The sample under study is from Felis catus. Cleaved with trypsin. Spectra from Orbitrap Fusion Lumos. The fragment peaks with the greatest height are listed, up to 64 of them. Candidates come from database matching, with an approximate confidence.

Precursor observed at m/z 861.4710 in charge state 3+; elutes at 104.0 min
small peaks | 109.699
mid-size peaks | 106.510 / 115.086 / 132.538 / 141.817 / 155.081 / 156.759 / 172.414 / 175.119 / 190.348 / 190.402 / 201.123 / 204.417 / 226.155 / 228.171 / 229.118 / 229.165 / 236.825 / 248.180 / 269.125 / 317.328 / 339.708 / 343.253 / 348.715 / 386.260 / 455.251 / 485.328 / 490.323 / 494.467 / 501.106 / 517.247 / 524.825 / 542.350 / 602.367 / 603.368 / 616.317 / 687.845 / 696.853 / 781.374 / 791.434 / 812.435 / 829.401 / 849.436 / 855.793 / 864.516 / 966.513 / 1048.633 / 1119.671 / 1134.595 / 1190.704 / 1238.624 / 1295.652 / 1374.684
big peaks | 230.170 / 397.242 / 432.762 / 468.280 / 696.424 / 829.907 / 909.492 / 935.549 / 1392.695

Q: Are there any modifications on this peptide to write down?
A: Yes, the peptide carries a TMT 6/10/11-plex tag on the N-terminus.

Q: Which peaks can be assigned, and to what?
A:
- y1, 175.119
- y7, 517.247
- y8, 616.317
- y10, 812.435
- y11, 909.492
- y11++, 455.251
- y12, 966.513
- y16, 1238.624
- y17, 1295.652
- y18, 1392.695
- y18++, 696.853
- b2, 386.260
- b3, 485.328
- b4, 542.350
- b6, 696.424
- b8, 864.516
- b9, 935.549
- b10, 1048.633
- b11, 1119.671
- b12, 1190.704
- y18-H2O, 1374.684
- y18-H2O++, 687.845
- p-NH3+++, 855.793
- internal-GP, 155.081
- internal-PGGG, 269.125
- cleaved tag, 230.170

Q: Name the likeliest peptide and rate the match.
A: {"(tmt)-GVVGPGPAAIAAPGGGGTGPPVVGGGGGGR": "99%"}

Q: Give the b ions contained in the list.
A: b2, b3, b4, b6, b8, b9, b10, b11 and b12.